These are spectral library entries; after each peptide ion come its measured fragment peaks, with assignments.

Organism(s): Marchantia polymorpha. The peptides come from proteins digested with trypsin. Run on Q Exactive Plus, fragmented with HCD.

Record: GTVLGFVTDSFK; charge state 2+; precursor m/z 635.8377
(100.050, 5%)|(120.081, 8%) <immonium F>|(129.103, 3%) <y1-H2O>|(131.081, 4%) <a2>|(141.066, 5%) <b2-H2O>
(147.113, 7%) <y1>|(159.076, 9%) <b2>|(185.092, 4%)|(185.164, 12%) <int VL-CO>|(195.113, 2%)
(199.180, 16%)|(201.123, 3%) <int TV>|(212.139, 6%)|(213.087, 7%)|(213.159, 6%) <int VL>
(227.175, 7%)|(240.134, 82%) <b3-H2O>|(252.098, 3%)|(258.144, 31%) <b3>|(268.165, 3%)
(270.108, 21%)|(272.159, 3%)|(275.171, 3%)|(294.180, 4%) <y2>|(297.156, 3%)
(300.155, 7%)|(304.166, 3%) <int GFV>|(315.165, 3%)|(342.203, 5%)|(343.238, 4%)
(355.197, 7%)|(371.230, 5%) <b4>|(381.212, 14%) <y3>|(383.191, 8%)|(385.245, 2%)
(386.207, 2%)|(403.229, 3%)|(410.241, 3%) <b5-H2O>|(413.239, 6%)|(466.266, 3%)
(496.243, 6%) <y4>|(497.284, 3%)|(502.294, 4%)|(503.304, 3%)|(557.308, 3%) <b6-H2O>
(597.286, 21%) <y5>|(686.420, 3%)|(687.418, 3%)|(696.355, 21%) <y6>|(743.464, 12%)
(744.467, 18%)|(773.452, 7%)|(774.454, 11%)|(843.424, 20%) <y7>|(857.548, 2%)
(882.434, 3%) <y8-H2O>|(886.534, 5%)|(887.535, 13%)|(900.444, 100%) <y8>|(1000.619, 3%)
(1013.528, 44%) <y9>|(1042.610, 3%)|(1043.616, 11%)|(1112.603, 5%) <y10>
Confidence in the match: 99%

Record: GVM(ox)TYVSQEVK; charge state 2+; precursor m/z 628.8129
(101.071, 9%) <immonium Q>|(119.081, 35%)|(120.047, 9%)|(120.080, 15%)|(129.102, 100%) <a2>
(130.086, 18%) <y1-NH3>|(136.075, 52%) <immonium Y>|(143.117, 27%)|(147.113, 41%) <y1>|(157.097, 61%) <b2>
(171.112, 20%)|(175.119, 19%)|(197.127, 9%)|(210.025, 22%)|(221.095, 15%) <int M(ox)T-CO>
(230.077, 9%)|(231.079, 15%) <int M(ox)T-H2O>|(233.129, 10%)|(234.091, 12%)|(242.149, 28%)
(246.180, 22%) <y2>|(249.089, 32%) <int M(ox)T>|(262.085, 44%)|(264.081, 14%)|(275.104, 9%)
(304.132, 48%) <b3>|(334.140, 13%)|(345.103, 23%)|(345.141, 9%) <int SQE>|(387.167, 14%) <b4-H2O>
(405.178, 11%) <b4>|(412.152, 9%) <int M(ox)TY>|(444.205, 12%) <int VSQE>|(476.232, 9%)|(503.278, 9%) <y4>
(509.760, 11%)|(518.766, 9%)|(540.247, 8%)|(541.762, 35%) <y9-H2O++>|(550.231, 11%) <b5-H2O>
(571.281, 13%)|(587.809, 10%)|(590.313, 63%) <y5>|(606.786, 10%)|(607.272, 10%)
(652.306, 9%)|(663.316, 10%)|(684.367, 13%)|(689.381, 88%) <y6>|(798.451, 10%)
(820.356, 10%)|(823.408, 9%)|(829.477, 24%)|(830.476, 40%)|(831.478, 40%)
(852.445, 68%) <y7>|(884.353, 14%)|(953.491, 93%) <y8>|(963.473, 9%)|(993.538, 9%)
(994.550, 22%)|(1036.523, 12%) <y9-CH4SO>|(1086.426, 10%)|(1100.525, 20%) <y9>
Confidence in the match: 99%

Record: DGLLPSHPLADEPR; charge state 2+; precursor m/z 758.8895
(101.071, 8%)|(102.055, 4%) <immonium E>|(110.071, 17%) <immonium H>|(112.087, 4%) <immonium R-NH3>|(120.081, 31%)
(124.284, 5%)|(129.102, 14%)|(130.086, 6%)|(136.076, 9%)|(143.118, 5%) <int GL-CO>
(147.113, 9%)|(148.060, 11%)|(171.113, 5%) <int GL>|(175.119, 28%) <y1>|(181.061, 4%)
(187.071, 5%) <int AD>|(199.181, 6%)|(218.149, 6%)|(228.134, 11%)|(233.131, 5%)
(244.165, 5%)|(251.102, 7%)|(258.145, 18%) <a3>|(272.171, 48%) <y2>|(286.139, 92%) <b3>
(295.129, 9%)|(299.061, 5%)|(304.140, 7%) <int PSH-H2O>|(322.150, 8%) <int PSH>|(345.224, 6%)
(357.176, 11%)|(399.224, 10%) <b4>|(401.215, 16%) <y3>|(467.742, 13%) <y8++>|(516.322, 29%)
(550.774, 6%) <y10-H2O++>|(559.782, 72%) <y10++>|(574.291, 13%)|(616.322, 23%) <y11++>|(673.363, 14%)
(692.373, 5%) <y13-H2O++>|(701.377, 8%) <y13++>|(718.355, 7%)|(720.368, 10%) <b7>|(725.364, 4%)
(741.400, 20%)|(742.385, 22%)|(749.883, 4%) <p-H2O++>|(750.375, 7%) <p-NH3++>|(786.374, 5%)
(797.414, 70%) <y7>|(847.390, 10%)|(857.423, 8%)|(914.445, 7%)|(934.480, 6%) <y8>
(945.522, 12%)|(1021.502, 7%) <y9>|(1042.503, 8%)|(1116.560, 7%) <b11>|(1118.555, 100%) <y10>
(1131.499, 5%)|(1132.494, 10%)|(1231.630, 4%) <y11>|(1245.602, 12%) <b12>
Confidence in the match: 99%

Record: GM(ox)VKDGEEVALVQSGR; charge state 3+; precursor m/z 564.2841
(101.071, 19%) <immonium Q>|(102.055, 38%) <immonium E>|(110.071, 44%)|(120.081, 88%)|(129.066, 14%)
(129.102, 81%)|(130.086, 24%)|(136.075, 89%)|(143.118, 31%)|(147.113, 39%)
(157.133, 50%)|(158.092, 21%) <y1-NH3>|(171.112, 28%)|(173.092, 22%)|(173.129, 20%)
(175.119, 84%) <y1>|(177.102, 12%)|(185.128, 43%)|(185.164, 24%)|(187.090, 17%)
(193.097, 13%)|(197.128, 31%)|(201.123, 27%)|(205.064, 18%) <b2>|(215.139, 61%)
(225.122, 12%)|(226.118, 15%)|(232.140, 19%) <y2>|(267.107, 14%)|(319.174, 52%) <y3>
(382.134, 65%)|(390.208, 22%)|(429.217, 14%) <y4-H2O>|(441.761, 76%)|(447.230, 100%) <y4>
(459.702, 16%)|(460.208, 29%)|(467.222, 16%)|(481.218, 23%) <b9++>|(505.236, 62%)
(546.298, 90%) <y5>|(554.794, 13%)|(561.334, 16%)|(632.282, 12%)|(632.374, 80%)
(653.315, 13%)|(659.384, 87%) <y6>|(669.302, 13%)|(677.294, 16%)|(684.367, 15%)
(693.303, 13%)|(707.341, 13%)|(709.321, 37%)|(710.327, 42%)|(725.316, 43%)
(730.419, 65%) <y7>|(733.320, 27%) <b7>|(745.455, 76%)|(792.357, 13%)|(796.411, 15%)
(862.356, 70%) <b8>|(863.372, 39%)|(927.433, 18%)|(1032.463, 31%) <b10>
Confidence in the match: 99%

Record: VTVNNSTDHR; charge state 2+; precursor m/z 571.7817
(116.262, 7%)|(118.514, 6%)|(128.107, 13%)|(129.102, 18%)|(147.112, 9%)
(169.098, 8%)|(173.128, 55%) <a2>|(175.120, 35%) <y1>|(183.113, 24%) <b2-H2O>|(201.123, 49%) <b2>
(210.639, 8%)|(214.118, 9%) <int VN>|(255.145, 19%)|(261.997, 8%)|(267.187, 7%)
(282.181, 29%) <b3-H2O>|(312.177, 72%) <y2>|(313.341, 7%)|(413.676, 7%) <y7-NH3++>|(422.189, 23%) <y7++>
(454.040, 7%)|(463.210, 16%) <y8-NH3++>|(471.721, 25%) <y8++>|(475.673, 7%)|(506.270, 15%)
(507.274, 100%)|(513.732, 15%) <y9-NH3++>|(522.246, 22%) <y9++>|(522.739, 8%)|(528.253, 10%) <y4>
(536.279, 10%)|(541.311, 44%)|(542.299, 8%)|(553.312, 62%)|(554.299, 49%)
(563.269, 10%) <p-NH3++>|(615.284, 26%) <y5>|(683.190, 10%)|(729.328, 35%) <y6>|(767.369, 7%)
(826.335, 17%) <y7-NH3>|(843.367, 66%) <y7>|(924.414, 8%) <y8-H2O>|(925.417, 9%) <y8-NH3>|(942.430, 37%) <y8>
(1043.488, 11%) <y9>|(1067.432, 13%)
Confidence in the match: 99%